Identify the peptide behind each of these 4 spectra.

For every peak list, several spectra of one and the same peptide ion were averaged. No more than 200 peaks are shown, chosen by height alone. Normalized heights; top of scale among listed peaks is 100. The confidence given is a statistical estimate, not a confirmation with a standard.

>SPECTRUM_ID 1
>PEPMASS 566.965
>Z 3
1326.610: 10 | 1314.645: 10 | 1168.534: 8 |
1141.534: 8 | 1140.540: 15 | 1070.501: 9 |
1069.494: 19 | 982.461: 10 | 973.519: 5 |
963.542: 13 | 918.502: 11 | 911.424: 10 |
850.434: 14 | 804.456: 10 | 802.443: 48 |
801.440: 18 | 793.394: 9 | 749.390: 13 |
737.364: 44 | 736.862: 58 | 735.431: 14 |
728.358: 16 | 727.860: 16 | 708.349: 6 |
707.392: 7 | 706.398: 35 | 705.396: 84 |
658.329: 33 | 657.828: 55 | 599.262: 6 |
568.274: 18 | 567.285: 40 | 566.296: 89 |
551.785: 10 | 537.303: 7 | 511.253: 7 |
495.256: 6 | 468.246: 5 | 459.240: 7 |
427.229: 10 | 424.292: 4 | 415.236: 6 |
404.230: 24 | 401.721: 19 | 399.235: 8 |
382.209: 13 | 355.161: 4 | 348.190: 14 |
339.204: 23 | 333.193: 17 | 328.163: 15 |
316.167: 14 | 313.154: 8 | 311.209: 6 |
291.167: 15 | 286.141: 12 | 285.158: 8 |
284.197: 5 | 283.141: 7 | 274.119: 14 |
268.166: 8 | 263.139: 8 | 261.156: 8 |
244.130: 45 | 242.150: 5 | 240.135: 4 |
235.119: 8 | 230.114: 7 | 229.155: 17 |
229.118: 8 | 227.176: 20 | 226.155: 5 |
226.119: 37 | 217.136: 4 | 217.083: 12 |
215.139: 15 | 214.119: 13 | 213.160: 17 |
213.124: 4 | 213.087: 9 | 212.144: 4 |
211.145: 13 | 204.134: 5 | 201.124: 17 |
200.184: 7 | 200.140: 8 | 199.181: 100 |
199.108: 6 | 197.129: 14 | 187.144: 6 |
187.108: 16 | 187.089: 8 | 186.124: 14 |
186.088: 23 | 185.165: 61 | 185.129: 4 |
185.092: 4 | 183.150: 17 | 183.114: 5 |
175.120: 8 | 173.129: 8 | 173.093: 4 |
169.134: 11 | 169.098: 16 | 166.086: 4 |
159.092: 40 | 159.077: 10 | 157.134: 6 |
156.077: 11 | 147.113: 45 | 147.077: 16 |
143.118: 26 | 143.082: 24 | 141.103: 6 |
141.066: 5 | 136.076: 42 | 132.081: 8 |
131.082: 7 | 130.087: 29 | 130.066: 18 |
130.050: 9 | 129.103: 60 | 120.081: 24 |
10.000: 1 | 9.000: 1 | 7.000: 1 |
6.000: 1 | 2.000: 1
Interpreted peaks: 129.103 = y1-H2O; 130.087 = y1-NH3; 147.113 = y1; 159.092 = imm(W); 199.181 = a2; 200.184 = a2 isotope; 227.176 = b2; 284.197 = b3; 286.141 = VAD internal; 316.167 = y2-NH3; 333.193 = y2; 404.230 = y3; 551.785 = y9++; 657.828 = y11++; 658.329 = y11++ isotope; 708.349 = y12++; 727.860 = y13-H2O++; 728.358 = y13-H2O++ isotope; 736.862 = y13++; 737.364 = y13++ isotope; 973.519 = y8; 1314.645 = y11
Sequence: LIGTPDEQRVADAWK [very high]
Mods: none
Matched intensity: 30%
Stretches of unproven order: P5-D6, Q8-D12

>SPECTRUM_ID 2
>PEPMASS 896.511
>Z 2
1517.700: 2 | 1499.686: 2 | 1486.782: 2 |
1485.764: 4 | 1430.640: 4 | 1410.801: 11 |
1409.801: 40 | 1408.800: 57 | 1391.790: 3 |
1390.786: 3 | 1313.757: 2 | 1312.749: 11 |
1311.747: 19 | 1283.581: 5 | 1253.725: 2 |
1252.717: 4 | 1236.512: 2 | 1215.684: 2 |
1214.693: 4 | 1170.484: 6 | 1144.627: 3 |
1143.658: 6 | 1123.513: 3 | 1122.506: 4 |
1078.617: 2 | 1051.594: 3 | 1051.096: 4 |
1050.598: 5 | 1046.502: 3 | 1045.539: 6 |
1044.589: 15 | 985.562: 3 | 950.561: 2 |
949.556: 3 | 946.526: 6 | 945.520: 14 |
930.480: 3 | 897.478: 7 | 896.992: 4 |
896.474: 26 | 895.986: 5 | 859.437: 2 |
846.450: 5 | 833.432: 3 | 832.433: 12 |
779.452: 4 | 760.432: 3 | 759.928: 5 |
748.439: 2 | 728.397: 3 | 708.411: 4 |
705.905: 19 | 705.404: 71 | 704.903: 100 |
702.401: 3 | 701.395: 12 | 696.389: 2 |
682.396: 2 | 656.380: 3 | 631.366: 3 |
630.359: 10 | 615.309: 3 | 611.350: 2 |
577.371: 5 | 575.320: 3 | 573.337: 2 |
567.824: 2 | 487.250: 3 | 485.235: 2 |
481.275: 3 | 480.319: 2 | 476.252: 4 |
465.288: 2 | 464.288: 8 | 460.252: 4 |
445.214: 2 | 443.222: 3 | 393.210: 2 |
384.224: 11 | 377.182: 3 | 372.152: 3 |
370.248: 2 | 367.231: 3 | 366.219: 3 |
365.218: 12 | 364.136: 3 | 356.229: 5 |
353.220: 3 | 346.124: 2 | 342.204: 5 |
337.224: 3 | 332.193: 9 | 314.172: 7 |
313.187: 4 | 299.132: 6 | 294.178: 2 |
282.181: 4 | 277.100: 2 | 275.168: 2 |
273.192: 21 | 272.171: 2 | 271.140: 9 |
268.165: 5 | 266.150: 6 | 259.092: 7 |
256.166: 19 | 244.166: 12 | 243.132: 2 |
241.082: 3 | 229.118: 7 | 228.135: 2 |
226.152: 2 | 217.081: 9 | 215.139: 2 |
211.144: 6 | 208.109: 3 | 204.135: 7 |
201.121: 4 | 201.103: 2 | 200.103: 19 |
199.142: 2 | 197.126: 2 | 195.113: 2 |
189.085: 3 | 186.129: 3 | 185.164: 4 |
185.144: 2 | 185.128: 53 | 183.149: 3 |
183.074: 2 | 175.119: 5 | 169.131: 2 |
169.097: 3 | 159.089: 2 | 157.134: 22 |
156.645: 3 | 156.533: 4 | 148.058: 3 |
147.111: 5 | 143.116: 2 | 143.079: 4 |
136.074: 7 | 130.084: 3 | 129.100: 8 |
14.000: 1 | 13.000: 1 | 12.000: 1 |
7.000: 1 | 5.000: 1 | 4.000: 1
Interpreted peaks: 129.100 = y1-H2O; 130.084 = y1-NH3; 143.079 = AA internal; 147.111 = y1; 157.134 = a2; 169.097 = PA internal; 185.128 = b2; 186.129 = b2 isotope; 195.113 = PP internal; 199.142 = VV internal; 200.103 = AQ internal; 201.103 = AQ internal isotope; 204.135 = y2; 256.166 = b3; 266.150 = PPA internal; 268.165 = PAV internal; 271.140 = AAQ internal; 275.168 = y3; 332.193 = y4; 356.229 = a4; 365.218 = PPAV internal; 366.219 = PPAV internal isotope; 367.231 = PAVV internal; 384.224 = b4; 443.222 = y5-NH3; 460.252 = y5; 464.288 = PPAVV internal; 465.288 = PPAVV internal isotope; 480.319 = PAVVL internal; 481.275 = b5; 573.337 = y6; 577.371 = PPAVVL internal; 630.359 = y7; 631.366 = y7 isotope; 656.380 = y14++; 696.389 = y15-NH3++; 701.395 = y8; 702.401 = y8 isotope; 704.903 = y15++; 705.404 = y15++ isotope; 705.905 = y15++ 2nd isotope; 748.439 = b8; 832.433 = y9; 833.432 = y9 isotope; 945.520 = y10; 946.526 = y10 isotope; 1044.589 = y11; 1143.658 = y12; 1214.693 = y13; 1215.684 = y13 isotope; 1311.747 = y14; 1312.749 = y14 isotope; 1313.757 = y14 2nd isotope; 1408.800 = y15; 1409.801 = y15 isotope; 1410.801 = y15 2nd isotope
Sequence: LAAQPPAVVLMAGLQGAGK [very high]
Mods: none
Matched intensity: 66%
Stretches of unproven order: L1-A2

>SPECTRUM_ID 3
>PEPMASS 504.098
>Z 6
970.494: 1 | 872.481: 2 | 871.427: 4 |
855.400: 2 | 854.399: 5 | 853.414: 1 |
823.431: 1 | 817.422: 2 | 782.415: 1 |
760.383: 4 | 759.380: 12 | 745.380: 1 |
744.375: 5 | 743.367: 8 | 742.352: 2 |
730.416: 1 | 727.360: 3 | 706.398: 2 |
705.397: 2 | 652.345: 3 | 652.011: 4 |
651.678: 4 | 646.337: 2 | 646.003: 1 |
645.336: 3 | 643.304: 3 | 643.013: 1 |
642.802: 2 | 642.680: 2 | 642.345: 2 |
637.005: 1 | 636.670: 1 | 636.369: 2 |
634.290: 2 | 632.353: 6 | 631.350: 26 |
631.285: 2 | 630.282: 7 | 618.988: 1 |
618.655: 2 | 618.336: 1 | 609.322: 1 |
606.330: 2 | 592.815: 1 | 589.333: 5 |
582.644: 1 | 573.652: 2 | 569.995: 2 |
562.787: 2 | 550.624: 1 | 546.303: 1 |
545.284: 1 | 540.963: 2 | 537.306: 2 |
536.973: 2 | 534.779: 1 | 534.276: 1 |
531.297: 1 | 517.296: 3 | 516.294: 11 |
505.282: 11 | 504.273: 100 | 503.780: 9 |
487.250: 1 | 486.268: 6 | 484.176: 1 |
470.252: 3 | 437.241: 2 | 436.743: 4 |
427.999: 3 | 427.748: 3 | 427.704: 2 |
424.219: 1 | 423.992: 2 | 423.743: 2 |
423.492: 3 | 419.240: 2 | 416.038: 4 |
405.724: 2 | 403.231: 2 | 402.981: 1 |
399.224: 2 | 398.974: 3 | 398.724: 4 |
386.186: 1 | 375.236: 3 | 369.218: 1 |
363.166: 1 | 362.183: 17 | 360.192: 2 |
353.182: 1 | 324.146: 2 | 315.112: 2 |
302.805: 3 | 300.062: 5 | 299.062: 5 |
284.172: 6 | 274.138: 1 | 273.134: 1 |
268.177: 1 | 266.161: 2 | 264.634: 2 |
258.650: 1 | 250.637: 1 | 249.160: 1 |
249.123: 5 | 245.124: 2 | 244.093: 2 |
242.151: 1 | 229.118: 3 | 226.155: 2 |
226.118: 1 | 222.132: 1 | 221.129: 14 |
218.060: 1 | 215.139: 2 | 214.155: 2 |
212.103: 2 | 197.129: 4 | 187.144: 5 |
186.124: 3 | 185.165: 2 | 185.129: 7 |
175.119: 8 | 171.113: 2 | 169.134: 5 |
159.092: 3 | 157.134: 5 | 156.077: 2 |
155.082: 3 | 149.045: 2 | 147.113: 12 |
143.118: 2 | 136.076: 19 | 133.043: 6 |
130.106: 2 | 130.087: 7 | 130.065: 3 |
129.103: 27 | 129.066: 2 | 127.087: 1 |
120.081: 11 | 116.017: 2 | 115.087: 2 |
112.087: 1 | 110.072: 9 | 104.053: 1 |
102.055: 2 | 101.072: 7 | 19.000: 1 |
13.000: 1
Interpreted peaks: 101.072 = imm(Q); 102.055 = imm(E); 104.053 = imm(M); 110.072 = imm(H); 112.087 = imm(R-NH3); 129.103 = y1-H2O; 130.087 = y1-NH3; 130.106 = y1-H2O isotope; 133.043 = imm(C(cam)); 147.113 = y1; 159.092 = imm(W); 264.634 = b4-NH3++; 266.161 = y2-H2O; 268.177 = b2-NH3; 284.172 = y2; 315.112 = C(+57.02)GP internal; 427.704 = y6-NH3++; 436.743 = b8++; 437.241 = b8++ isotope; 470.252 = y3; 484.176 = C(+57.02)WH internal; 517.296 = a4; 534.276 = y8++; 534.779 = y8++ isotope; 545.284 = b4; 546.303 = b15+++; 562.787 = y9++; 592.815 = b11++; 630.282 = y4; 631.285 = y4 isotope; 634.290 = y10-NH3++; 642.802 = y10++; 643.304 = y10++ isotope; 651.678 = b18+++; 652.011 = b18+++ isotope; 652.345 = PTNKPN internal; 727.360 = b7-NH3; 743.367 = y5; 744.375 = y5 isotope; 745.380 = y5 2nd isotope; 871.427 = y6; 872.481 = b8; 970.494 = y7
Sequence: KRMEAAGKPTNKPNLVC(+57.02)GPVQIC(+57.02)WHK [very high]
Mods: carbamidomethylation on C17 and carbamidomethylation on C23
Matched intensity: 26%
Stretches of unproven order: K1-E4, A5-K8, P9-N11, K12-L15

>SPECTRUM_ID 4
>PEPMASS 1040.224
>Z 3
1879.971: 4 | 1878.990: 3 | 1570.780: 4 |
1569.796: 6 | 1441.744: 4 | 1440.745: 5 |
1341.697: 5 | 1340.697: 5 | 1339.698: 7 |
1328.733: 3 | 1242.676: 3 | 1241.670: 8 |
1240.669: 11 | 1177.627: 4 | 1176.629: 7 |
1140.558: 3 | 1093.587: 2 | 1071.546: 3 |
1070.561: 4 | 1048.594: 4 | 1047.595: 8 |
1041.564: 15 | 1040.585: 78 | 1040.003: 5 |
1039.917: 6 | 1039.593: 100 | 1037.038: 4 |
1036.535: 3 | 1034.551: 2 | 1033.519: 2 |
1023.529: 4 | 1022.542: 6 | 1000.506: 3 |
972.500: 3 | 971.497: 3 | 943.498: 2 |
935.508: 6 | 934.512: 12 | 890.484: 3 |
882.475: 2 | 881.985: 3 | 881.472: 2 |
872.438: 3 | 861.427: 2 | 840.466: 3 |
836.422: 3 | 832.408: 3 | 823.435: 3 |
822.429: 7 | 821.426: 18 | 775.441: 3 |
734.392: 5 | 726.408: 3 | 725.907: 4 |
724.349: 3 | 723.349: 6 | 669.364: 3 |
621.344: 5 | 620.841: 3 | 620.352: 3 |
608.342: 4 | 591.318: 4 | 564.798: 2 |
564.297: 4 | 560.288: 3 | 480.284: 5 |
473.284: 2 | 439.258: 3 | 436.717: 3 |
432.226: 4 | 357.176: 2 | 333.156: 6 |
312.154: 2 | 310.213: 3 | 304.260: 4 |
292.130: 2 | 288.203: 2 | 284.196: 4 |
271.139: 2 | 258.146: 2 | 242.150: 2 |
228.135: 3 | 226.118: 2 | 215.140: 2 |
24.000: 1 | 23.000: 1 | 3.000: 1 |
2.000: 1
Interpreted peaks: 288.203 = y2; 310.213 = PLV internal; 333.156 = FNA internal; 436.717 = b8++; 439.258 = PLVE internal; 473.284 = y4; 564.297 = b11++; 564.798 = b11++ isotope; 620.352 = y5; 620.841 = b12++; 621.344 = b12++ isotope; 669.364 = b13++; 725.907 = b14++; 726.408 = b14++ isotope; 734.392 = y6; 775.441 = b15++; 821.426 = y7; 822.429 = y7 isotope; 823.435 = y7 2nd isotope; 881.472 = b17-H2O++; 881.985 = b17-H2O++ isotope; 882.475 = b17-H2O++ 2nd isotope; 890.484 = b17++; 934.512 = y8; 935.508 = y8 isotope; 943.498 = a9; 971.497 = b9; 972.500 = b9 isotope; 1034.551 = precursor-NH3+++; 1036.535 = b19++; 1037.038 = b19++ isotope; 1047.595 = y9; 1048.594 = y9 isotope; 1070.561 = b10; 1176.629 = y10; 1177.627 = y10 isotope; 1240.669 = b12; 1241.670 = b12 isotope; 1242.676 = b12 2nd isotope; 1339.698 = y11; 1340.697 = y11 isotope; 1341.697 = y11 2nd isotope; 1440.745 = y12; 1441.744 = y12 isotope; 1569.796 = y13; 1570.780 = y13 isotope; 1878.990 = y16; 1879.971 = y16 isotope
Sequence: KIN(+0.98)GSYHAVVGLPLVETYELLSNFNALR [very high]
Mods: deamidation on N3
Matched intensity: 42%
Stretches of unproven order: K1-A8, N25-A26, L27-R28

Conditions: The biological source of the sample is Escherichia coli. Fragmentation | HCD.